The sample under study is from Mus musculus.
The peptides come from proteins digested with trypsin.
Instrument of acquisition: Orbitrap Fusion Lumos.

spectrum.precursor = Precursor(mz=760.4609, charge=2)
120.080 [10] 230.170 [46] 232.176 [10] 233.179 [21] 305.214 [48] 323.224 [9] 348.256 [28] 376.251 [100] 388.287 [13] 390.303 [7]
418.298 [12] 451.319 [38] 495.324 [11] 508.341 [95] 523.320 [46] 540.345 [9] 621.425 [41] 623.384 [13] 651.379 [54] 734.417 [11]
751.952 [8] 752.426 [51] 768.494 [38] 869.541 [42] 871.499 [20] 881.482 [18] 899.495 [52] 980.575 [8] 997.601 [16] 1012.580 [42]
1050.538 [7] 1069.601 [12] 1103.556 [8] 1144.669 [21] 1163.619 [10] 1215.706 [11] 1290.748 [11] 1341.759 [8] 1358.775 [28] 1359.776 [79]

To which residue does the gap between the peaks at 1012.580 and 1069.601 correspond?
Delta = 57.021; match: glycine (G) (residue mass 57.021).

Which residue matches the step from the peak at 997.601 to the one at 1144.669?
Gap: 147.068 | Match: phenylalanine (F) | Residue mass: 147.068

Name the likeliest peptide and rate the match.
(+304.21)-AFQTFLGK(+304.21)
Confidence: 99%

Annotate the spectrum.
- 451.319: y1
- 508.341: y2
- 621.425: y3
- 768.494: y4
- 869.541: y5
- 997.601: y6
- 1144.669: y7
- 376.251: b1
- 523.320: b2
- 651.379: b3
- 752.426: b4
- 899.495: b5
- 1012.580: b6
- 1069.601: b7
- 980.575: y6-NH3
- 734.417: b4-H2O
- 881.482: b5-H2O
- 348.256: a1
- 495.324: a2
- 623.384: a3
- 871.499: a5
- 751.952: precursor-NH3 2+
- 120.080: F immonium
- 305.214: tag ion